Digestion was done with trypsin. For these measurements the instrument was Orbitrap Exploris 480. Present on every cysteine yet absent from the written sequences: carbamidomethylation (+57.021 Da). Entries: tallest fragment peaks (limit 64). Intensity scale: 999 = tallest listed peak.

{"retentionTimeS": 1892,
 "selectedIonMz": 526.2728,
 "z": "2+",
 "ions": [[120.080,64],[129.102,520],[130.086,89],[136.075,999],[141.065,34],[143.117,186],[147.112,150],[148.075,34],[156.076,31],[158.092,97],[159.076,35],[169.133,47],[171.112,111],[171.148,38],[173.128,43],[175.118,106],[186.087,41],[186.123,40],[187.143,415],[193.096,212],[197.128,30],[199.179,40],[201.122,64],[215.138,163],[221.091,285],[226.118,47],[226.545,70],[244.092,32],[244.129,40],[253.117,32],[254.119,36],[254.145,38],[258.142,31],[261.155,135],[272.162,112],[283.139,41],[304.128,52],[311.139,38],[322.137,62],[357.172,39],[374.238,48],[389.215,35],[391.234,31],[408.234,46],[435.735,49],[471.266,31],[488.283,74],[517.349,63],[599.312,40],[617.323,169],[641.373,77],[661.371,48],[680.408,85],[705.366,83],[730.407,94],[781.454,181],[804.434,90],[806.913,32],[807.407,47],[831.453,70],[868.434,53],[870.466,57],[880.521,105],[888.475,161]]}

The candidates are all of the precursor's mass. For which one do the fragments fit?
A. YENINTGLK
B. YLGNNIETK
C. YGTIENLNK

C, sequence YGTIENLNK. For the b and y ions, the match counts are 2 for A, 2 for B and 10 for C.

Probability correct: 0.99
Peak labels: 129.102 (y(1)-H2O), 130.086 (y(1)-NH3), 136.075 (imm Y), 141.065 (int GT-H2O), 147.112 (y(1)), 159.076 (int GT), 187.143 (int TI-CO), 193.096 (a(2)), 197.128 (int TI-H2O), 215.138 (int TI), 221.091 (b(2)), 244.092 (int EN), 244.129 (y(2)-NH3), 261.155 (y(2)), 304.128 (b(3)-H2O), 322.137 (b(3)), 374.238 (y(3)), 435.735 (y(8)-H2O^2), 488.283 (y(4)), 599.312 (y(5)-H2O), 617.323 (y(5)), 730.407 (y(6)), 831.453 (y(7)), 870.466 (y(8)-H2O), 888.475 (y(8))